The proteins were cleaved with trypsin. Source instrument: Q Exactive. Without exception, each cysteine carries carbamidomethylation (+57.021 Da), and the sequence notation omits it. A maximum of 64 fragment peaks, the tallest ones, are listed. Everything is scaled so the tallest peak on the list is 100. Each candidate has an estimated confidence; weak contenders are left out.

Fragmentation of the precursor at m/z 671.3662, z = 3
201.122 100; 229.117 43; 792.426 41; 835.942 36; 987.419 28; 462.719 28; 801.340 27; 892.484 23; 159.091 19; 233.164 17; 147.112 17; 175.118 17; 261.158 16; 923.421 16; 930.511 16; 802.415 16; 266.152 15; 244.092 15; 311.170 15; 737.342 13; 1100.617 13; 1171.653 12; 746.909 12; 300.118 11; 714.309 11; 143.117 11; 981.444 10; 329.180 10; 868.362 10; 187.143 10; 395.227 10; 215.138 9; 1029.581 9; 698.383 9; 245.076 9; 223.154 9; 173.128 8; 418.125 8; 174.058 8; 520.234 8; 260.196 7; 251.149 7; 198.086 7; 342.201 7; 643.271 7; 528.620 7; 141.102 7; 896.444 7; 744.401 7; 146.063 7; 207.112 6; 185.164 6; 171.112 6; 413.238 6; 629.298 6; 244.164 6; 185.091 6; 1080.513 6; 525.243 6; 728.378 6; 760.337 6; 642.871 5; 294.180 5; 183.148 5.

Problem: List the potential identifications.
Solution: DILSPSDLAAVKWERPSK
Probability: 99%

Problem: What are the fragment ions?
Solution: 143.12 int(AV-CO), 147.11 y1, 159.09 imm. W, 171.11 int(AV), 185.09 int(SP), 201.12 a2, 229.12 b2, 300.12 int(PSD), 342.20 b3, 642.87 y11 2+, 792.43 y14 2+, 802.42 y6, 835.94 y15 2+, 892.48 y16 2+, 930.51 y7, 1029.58 y8, 1100.62 y9, 1171.65 y10

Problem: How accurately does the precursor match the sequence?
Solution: The theoretical value, m/z 671.3652, yields a relative error of +1.5 ppm.

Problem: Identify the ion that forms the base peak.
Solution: The peak at m/z 201.122 is assigned to a2, which represents the first 2 residues (DI), charge 1+, minus CO.

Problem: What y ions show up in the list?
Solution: y1, y6, y7, y8, y9, y10, y11, y14, y15 and y16.

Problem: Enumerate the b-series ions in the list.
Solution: b2 and b3.